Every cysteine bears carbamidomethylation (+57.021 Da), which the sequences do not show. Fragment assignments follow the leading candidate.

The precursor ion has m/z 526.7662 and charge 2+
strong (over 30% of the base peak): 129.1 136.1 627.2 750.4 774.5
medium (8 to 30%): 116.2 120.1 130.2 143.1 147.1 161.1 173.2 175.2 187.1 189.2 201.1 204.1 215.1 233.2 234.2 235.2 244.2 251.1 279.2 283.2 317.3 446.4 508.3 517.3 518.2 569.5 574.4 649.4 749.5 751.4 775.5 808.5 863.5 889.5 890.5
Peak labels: y1 +K (147.1), y2 +G (204.1), y3 +L (317.3), y4 +E (446.4), y5 +Q (574.4), y7 +SL (774.5), y8 +D (889.5), b2 +YD (279.2), y1-H2O (129.1), y2-NH3 (187.1), a2 (251.1), y7 M+1 (775.5), y8 M+1 (890.5)
Sequences that fit:
#1 YDSLQELGK [99%]
PTMs: none | Molecular formula: C46H73N11O17 | Mass error: -0.7 ppm | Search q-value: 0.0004 | From protein: non-specific serine/threonine protein kinase (A0A913YCT5) | Protein positions: 16524-16532 | Protein's organism: Exaiptasia diaphana | Order not fixed by the main ion series: S3-L4

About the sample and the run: Derived from Exaiptasia diaphana. Cleavage enzyme: trypsin. Tandem mass spectra were obtained on Orbitrap Fusion Lumos by means of HCD fragmentation. Expect fragment mass errors of up to 0.5 m/z.